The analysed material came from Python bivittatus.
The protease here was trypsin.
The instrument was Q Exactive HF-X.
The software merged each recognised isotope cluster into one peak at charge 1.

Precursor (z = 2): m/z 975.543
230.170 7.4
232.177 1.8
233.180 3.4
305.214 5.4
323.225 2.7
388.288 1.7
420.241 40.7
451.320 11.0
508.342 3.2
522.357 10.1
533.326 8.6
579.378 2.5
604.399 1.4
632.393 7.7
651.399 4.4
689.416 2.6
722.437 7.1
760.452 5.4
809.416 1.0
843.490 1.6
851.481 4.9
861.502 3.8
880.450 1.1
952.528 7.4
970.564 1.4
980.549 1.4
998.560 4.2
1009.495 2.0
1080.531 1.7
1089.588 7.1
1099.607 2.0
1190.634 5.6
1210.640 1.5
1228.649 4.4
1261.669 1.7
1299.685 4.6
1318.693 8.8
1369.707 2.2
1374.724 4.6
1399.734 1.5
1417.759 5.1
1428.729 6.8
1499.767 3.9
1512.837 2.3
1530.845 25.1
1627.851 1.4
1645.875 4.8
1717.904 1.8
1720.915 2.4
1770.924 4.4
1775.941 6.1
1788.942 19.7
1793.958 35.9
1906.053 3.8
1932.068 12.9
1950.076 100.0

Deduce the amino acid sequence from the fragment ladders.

The precursor appears at m/z 975.543 with charge 2+; its neutral mass is 1949.071 Da.

From the C-terminus, the y series, with water plus one proton (19.018) as its origin:
y1 451.320: +432.302 = K(+304.21)
y2 522.357: +71.037 = A
y3 651.399: +129.042 = E
y4 722.437: +71.038 = A
y5 851.481: +129.044 = E
y6 952.528: +101.047 = T
y7 1089.588: +137.060 = H
y8 1190.634: +101.046 = T
y9 1261.669: +71.035 = A
y10 1318.693: +57.024 = G
y11 1417.759: +99.066 = V
y12 1530.845: +113.086 = L/I
The last y ion falls 419.23 short of MH+, which corresponds to perhaps D, after taking off the terminal +304.21

The b series goes from the N-terminus, and its starting value is a proton (1.007):
b1 420.241: +419.234 = perhaps D, after taking off the terminal +304.21
b2 533.326: +113.085 = L/I
b3 632.393: +99.067 = V
b4 689.416: +57.023 = G
b5 760.452: +71.036 = A
b6 861.502: +101.050 = T
b7 998.560: +137.058 = H
b8 1099.607: +101.047 = T
b9 1228.649: +129.042 = E
b10 1299.685: +71.036 = A
b11 1428.729: +129.044 = E
b12 1499.767: +71.038 = A
Spacing between the final b ion and MH+ minus water: 432.30 = K(+304.21)

Partial sequence: <gap 419.234>LVGATHTEAEAK[+304.2071]. I and L are not distinguished.

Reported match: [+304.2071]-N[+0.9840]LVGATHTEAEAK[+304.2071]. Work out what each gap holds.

- [+304.2071]-N[+0.9840]: calculated 419.234, observed 419.234
Whole peptide: calculated 1949.072 Da, measured 1949.071.

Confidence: 99%
What each peak is:
ion	m/z
tag ion	305.214
b1	420.241
y1	451.320
y2	522.357
b2	533.326
a3	604.399
b3	632.393
y3	651.399
b4	689.416
y4	722.437
b5	760.452
b6-H2O	843.490
y5	851.481
b6	861.502
y6	952.528
a7	970.564
b7-H2O	980.549
b7	998.560
y7	1089.588
b8	1099.607
y8	1190.634
b9-H2O	1210.640
b9	1228.649
y9	1261.669
b10	1299.685
y10	1318.693
y11	1417.759
b11	1428.729
b12	1499.767
y12-H2O	1512.837
y12	1530.845
precursor	1950.076